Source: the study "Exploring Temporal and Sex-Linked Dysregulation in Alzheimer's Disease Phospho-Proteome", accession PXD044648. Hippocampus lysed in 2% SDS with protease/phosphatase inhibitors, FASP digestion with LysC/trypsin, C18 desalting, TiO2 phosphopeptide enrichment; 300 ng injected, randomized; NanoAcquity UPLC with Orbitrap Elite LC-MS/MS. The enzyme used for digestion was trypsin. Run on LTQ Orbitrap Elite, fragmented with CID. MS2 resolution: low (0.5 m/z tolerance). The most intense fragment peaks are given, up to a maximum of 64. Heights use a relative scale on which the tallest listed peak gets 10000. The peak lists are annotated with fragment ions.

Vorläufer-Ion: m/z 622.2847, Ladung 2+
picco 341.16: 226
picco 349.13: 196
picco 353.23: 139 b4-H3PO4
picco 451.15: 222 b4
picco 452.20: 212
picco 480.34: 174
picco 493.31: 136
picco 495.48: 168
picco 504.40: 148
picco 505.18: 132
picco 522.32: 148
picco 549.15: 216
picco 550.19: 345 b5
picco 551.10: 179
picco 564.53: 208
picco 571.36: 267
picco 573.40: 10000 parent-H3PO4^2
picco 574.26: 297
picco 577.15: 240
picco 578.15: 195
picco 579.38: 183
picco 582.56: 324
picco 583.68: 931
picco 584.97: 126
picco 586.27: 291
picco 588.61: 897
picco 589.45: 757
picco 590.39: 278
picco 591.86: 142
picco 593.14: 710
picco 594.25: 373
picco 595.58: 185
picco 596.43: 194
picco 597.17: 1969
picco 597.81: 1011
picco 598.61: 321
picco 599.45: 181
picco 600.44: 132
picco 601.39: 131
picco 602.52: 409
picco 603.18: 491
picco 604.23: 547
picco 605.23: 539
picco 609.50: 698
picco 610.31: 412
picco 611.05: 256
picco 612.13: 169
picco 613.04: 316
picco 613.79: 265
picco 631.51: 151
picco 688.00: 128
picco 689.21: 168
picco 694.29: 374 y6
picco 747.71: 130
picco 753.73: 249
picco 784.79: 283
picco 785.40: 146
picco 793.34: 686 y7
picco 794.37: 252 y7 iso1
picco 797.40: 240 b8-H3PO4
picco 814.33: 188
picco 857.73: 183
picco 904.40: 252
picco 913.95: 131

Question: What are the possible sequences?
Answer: GS[Phospho]LIVDMVSDK 99%

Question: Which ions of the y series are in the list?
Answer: y6 and y7.